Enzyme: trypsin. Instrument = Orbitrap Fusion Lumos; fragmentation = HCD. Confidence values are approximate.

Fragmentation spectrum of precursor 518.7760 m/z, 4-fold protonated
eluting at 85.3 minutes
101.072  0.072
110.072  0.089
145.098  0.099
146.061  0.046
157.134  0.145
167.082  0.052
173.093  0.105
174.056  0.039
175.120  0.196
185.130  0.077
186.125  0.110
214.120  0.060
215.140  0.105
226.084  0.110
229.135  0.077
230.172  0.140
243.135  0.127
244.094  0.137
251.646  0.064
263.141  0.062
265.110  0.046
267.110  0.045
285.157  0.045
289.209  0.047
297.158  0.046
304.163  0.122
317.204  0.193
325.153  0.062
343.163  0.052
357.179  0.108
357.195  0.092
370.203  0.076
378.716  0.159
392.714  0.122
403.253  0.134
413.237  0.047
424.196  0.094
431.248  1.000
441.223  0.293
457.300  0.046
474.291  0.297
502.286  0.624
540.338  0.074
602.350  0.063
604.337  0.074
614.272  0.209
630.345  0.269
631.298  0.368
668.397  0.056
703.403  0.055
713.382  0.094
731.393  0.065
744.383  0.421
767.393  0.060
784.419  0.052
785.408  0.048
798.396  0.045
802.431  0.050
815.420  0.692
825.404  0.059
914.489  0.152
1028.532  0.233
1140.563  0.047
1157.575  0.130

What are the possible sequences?
(tmt)-SNAQTALENVALW(kyn)HER
How sure: 0.90

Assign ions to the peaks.
y1 (175.120) | y2 (304.163) | y3 (441.223) | y4 (631.298) | y5 (744.383) | y6 (815.420) | y7 (914.489) | y8 (1028.532) | y9 (1157.575) | b1 (317.204) | b2 (431.248) | b3 (502.286) | b4 (630.345) | b5 (731.393) | b6 (802.431) | y3-NH3 (424.196) | y4-NH3 (614.272) | y6-NH3 (798.396) | b2-H2O (413.237) | b5-H2O (713.382) | b6-H2O (784.419) | b6-NH3 (785.408) | a1 (289.209) | a2 (403.253) | a3 (474.291) | a4 (602.350) | a5 (703.403) | TA-CO internal (145.098) | AL-CO internal (157.134) | TA internal (173.093) | AL internal (185.130) | NV-CO internal (186.125) | NV internal (214.120) | LE-CO internal (215.140) | EN-H2O internal (226.084) | LE internal (243.135) | EN internal (244.094) | HE internal (267.110) | NVA internal (285.157) | ENV-H2O internal (325.153) | ENV internal (343.163) | LEN internal (357.179) | imm Q (101.072) | imm H (110.072) | tag ion (230.172)